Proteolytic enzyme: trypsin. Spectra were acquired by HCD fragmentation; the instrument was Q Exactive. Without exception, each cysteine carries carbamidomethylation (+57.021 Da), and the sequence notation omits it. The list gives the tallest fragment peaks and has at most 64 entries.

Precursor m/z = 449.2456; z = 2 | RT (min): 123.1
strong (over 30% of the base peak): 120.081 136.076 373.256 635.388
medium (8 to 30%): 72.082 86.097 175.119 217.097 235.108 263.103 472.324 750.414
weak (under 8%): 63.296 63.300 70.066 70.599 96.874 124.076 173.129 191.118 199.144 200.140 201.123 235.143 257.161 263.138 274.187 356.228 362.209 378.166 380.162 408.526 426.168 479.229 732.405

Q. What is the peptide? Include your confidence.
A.
1. FDYVVVR 99%

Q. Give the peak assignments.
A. immonium V at 72.08; immonium F at 120.08; immonium Y at 136.08; y1+ at 175.12; internal VV at 199.14; a2+ at 235.11; internal YV-CO at 235.14; y2-NH3+ at 257.16; b2+ at 263.10; internal YV at 263.14; y2+ at 274.19; y3-NH3+ at 356.23; internal YVV at 362.21; y3+ at 373.26; internal DYV at 378.17; b3+ at 426.17; y4+ at 472.32; y5+ at 635.39; y6-H2O+ at 732.41; y6+ at 750.41